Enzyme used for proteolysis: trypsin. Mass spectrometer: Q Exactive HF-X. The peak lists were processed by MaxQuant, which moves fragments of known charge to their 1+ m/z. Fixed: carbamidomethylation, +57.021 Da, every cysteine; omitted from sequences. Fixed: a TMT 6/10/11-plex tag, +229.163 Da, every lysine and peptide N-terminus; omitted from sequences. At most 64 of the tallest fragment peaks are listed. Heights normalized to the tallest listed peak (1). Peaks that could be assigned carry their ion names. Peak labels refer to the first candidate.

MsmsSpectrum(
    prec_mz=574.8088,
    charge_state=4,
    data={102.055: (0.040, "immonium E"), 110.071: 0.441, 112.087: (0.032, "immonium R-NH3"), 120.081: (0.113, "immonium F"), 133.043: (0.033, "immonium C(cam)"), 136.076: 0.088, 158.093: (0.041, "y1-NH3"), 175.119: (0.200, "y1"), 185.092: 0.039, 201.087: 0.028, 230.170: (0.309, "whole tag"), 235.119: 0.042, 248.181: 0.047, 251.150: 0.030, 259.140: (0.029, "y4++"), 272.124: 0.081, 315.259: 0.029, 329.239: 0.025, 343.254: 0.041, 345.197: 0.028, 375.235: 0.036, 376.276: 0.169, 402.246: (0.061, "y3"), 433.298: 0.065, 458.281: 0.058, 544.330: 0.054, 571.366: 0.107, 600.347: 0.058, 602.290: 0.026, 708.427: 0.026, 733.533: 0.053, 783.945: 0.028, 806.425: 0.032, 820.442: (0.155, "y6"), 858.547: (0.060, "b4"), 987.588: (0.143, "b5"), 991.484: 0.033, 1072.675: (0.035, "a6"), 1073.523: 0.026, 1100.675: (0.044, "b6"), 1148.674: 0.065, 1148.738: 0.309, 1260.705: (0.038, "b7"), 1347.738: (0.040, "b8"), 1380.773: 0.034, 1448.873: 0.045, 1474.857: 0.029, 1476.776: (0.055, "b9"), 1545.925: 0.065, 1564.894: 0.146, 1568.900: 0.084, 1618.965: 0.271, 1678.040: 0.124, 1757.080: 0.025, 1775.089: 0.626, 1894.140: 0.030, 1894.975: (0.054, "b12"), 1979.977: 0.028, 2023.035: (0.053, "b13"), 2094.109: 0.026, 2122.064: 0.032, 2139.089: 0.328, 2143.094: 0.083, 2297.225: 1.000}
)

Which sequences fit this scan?
EAAKEICSEFRDQVR
Chance of being right: 99%
Could also be: nothing close